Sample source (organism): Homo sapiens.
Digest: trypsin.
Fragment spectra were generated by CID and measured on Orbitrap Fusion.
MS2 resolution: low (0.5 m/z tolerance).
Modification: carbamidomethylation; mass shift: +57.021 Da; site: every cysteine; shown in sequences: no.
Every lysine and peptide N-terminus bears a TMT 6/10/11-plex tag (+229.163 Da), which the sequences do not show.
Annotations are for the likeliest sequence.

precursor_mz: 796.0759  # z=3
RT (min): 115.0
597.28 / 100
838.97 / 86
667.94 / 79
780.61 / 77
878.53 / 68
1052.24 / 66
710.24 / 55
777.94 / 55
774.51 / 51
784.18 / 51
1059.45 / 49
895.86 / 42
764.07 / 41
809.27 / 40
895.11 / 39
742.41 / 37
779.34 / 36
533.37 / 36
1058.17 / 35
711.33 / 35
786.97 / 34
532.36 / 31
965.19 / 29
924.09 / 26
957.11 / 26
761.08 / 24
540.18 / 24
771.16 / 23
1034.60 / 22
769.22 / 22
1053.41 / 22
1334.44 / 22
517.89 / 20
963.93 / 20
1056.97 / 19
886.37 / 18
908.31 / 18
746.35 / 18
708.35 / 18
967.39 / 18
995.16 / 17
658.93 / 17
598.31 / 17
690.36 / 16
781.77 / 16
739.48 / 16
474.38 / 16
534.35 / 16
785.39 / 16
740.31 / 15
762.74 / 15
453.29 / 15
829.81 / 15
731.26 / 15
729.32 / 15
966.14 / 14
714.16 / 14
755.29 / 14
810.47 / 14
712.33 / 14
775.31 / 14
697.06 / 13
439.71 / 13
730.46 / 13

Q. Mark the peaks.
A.
453.29	y3+ +YDR
540.18	y4+ +S
597.28	y5+ +G
710.24	y6+ +L
809.27	y7+ +V
908.31	y8+ +V
1334.44	y13+
667.94	y13++
755.29	y15++ +SS
708.35	b4+
779.34	b5+ +A
878.53	b6+ +V
838.97	b15++
895.86	b16++ +L
924.09	b17++ +G
967.39	b18++ +S
690.36	b4-H2O+
829.81	b15-H2O++
886.37	b16-H2O++
598.31	y5+ isotope

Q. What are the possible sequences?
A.
1. EFTTAVSSPGGQSVVLGSYDR, 99%

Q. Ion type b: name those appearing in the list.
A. b4, b5, b6, b15, b16, b17 and b18.